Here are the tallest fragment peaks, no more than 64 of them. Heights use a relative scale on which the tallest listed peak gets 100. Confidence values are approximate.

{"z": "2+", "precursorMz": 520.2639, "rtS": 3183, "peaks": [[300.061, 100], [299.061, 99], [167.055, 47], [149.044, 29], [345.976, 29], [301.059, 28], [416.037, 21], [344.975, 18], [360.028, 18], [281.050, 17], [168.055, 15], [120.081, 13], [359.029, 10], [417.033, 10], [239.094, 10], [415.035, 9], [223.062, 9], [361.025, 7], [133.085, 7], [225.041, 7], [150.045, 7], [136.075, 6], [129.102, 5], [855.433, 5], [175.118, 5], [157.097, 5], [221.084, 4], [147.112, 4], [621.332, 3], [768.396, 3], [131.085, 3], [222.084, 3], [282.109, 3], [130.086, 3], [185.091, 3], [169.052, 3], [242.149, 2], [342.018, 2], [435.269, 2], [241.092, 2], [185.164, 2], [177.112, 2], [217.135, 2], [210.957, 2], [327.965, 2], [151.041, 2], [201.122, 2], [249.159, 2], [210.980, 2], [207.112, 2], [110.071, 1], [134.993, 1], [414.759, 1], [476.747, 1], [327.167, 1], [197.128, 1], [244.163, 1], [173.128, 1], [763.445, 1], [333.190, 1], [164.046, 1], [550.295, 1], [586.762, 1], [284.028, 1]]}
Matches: {"SPSFADLFR": "strong"}
Elemental formula: C48H70N12O14
Calculated mass: 1038.5134 Da
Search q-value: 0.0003
Protein's organism: Mus musculus
Neutral mass: 1038.513 Da
Stretches of unproven order: L7-F8
Fragment ions: imm. F = 120.081, y7 = 855.433, y1 = 175.118, a2 = 157.097, y5 = 621.332, y6 = 768.396, b2 = 185.091, y3 = 435.269, y8²⁺ = 476.747, y4 = 550.295

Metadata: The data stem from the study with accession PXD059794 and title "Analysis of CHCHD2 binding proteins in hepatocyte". The sample was sourced from Mus musculus. Recorded for this sample: material: primary hepatocytes; genotype: overexpression of human CHCHD2 (adenovirus); extract: co-immunoprecipitation eluate. Proteins were proteolysed with trypsin. The spectra were recorded on Q Exactive HF.